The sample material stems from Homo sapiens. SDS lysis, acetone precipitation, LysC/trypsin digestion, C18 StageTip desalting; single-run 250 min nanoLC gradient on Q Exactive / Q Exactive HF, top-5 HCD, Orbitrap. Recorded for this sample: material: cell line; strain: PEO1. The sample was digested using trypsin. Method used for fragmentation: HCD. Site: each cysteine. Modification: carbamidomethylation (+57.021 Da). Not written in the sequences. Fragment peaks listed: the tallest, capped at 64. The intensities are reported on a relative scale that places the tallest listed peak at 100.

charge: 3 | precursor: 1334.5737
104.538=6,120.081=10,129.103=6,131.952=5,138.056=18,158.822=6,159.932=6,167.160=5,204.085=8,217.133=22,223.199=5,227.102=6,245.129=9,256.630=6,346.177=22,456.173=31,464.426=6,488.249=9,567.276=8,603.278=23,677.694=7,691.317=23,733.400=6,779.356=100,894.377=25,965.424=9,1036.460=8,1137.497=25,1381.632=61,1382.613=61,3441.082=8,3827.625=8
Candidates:
1. EATPENDPNYFMNEPTFYTSDGVPFTAADPDYQEK with an M+1 precursor: tentative
Peak annotations:
ion	m/z
imm(F)	120.081
y(1)-18	129.103
internal PF-28	217.133
internal PE	227.102
internal PF	245.129
internal PTF	346.177
internal PEND	456.173
internal PFTAA	488.249
y(4)	567.276
internal PFTAAD	603.278
y(12)(2+)	691.317
y(6)	779.356
y(7)	894.377
y(8)	965.424
y(9)	1036.460
y(10)	1137.497
y(12)	1381.632